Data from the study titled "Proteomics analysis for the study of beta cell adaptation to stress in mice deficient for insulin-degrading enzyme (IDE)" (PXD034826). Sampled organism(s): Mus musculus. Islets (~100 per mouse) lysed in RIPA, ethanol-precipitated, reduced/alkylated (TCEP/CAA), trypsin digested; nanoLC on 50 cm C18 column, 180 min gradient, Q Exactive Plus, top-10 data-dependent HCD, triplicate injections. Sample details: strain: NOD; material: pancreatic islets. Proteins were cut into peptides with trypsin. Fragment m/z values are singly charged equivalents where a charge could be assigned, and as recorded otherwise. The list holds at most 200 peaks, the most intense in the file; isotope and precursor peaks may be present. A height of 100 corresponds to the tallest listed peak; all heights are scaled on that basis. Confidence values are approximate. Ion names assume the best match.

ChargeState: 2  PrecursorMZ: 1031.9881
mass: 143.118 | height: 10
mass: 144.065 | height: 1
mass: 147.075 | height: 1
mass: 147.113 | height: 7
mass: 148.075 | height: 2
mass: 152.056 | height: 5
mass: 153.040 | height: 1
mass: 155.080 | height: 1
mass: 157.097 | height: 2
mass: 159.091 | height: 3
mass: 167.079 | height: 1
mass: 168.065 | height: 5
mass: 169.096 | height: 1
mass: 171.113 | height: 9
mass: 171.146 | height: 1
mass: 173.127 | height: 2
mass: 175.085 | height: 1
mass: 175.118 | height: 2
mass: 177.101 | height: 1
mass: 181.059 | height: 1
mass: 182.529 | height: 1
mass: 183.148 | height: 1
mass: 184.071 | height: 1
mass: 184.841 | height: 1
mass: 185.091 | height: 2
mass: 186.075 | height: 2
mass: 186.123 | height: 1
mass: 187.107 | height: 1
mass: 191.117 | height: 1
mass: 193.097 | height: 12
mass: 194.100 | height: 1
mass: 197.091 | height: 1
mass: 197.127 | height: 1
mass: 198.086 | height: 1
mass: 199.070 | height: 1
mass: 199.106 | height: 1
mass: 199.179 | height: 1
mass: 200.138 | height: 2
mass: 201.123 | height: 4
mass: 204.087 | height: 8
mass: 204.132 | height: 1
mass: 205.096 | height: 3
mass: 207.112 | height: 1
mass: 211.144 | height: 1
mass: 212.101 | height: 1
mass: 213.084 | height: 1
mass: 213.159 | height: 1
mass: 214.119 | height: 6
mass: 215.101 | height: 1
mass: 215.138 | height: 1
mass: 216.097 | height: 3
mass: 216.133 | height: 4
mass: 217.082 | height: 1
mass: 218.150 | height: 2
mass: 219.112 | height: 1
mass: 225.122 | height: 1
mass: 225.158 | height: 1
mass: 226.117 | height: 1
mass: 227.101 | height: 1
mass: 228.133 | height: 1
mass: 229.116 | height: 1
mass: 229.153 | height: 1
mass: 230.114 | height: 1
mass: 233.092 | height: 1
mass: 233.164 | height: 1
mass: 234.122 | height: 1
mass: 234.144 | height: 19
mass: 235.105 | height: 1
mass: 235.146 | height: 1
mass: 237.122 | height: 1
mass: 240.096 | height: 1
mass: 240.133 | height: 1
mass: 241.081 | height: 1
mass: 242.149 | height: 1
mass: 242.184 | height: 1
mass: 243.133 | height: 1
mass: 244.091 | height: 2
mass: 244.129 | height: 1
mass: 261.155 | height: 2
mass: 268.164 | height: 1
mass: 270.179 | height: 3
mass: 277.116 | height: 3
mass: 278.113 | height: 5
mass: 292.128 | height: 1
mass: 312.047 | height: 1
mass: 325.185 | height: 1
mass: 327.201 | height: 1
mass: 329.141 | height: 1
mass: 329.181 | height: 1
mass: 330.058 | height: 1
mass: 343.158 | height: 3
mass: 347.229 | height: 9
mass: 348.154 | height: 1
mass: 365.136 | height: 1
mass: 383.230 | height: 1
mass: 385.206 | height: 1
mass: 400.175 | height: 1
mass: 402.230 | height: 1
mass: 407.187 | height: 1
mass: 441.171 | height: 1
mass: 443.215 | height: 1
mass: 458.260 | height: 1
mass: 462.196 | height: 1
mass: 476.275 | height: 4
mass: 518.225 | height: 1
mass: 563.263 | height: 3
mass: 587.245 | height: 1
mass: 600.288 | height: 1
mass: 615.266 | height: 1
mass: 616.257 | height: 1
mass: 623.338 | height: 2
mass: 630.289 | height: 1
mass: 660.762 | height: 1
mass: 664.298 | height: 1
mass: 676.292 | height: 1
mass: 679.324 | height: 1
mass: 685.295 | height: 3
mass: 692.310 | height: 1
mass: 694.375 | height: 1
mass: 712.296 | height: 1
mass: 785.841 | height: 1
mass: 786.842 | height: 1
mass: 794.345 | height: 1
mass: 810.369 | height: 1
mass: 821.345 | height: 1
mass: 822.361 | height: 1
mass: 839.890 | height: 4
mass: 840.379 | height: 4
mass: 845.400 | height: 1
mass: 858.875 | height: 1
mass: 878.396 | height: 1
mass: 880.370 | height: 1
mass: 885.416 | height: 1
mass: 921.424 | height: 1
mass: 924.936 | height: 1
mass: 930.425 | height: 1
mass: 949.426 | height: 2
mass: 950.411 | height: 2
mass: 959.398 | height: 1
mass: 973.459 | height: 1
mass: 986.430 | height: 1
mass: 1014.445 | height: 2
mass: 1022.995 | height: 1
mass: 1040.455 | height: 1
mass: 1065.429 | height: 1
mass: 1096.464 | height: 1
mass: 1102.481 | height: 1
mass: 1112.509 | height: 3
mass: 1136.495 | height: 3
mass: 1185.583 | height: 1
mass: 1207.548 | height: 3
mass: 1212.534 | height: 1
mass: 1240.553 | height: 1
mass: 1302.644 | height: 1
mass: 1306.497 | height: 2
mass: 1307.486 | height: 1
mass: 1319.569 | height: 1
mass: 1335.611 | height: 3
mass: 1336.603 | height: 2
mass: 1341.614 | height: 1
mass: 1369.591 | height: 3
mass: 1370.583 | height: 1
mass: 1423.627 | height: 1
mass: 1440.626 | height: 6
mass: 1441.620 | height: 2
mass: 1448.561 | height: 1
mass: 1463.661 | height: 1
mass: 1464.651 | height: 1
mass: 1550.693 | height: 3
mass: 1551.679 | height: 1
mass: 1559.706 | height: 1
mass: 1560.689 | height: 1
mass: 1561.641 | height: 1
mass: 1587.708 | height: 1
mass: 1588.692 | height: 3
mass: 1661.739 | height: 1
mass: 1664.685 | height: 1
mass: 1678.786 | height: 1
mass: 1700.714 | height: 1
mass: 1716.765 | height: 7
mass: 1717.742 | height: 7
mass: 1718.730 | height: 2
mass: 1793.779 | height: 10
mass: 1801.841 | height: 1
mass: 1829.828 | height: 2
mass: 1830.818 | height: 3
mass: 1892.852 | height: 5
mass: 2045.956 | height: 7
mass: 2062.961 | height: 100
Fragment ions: none made
Best candidate: no peptide assigned
Precursor neutral mass: 2061.962 Da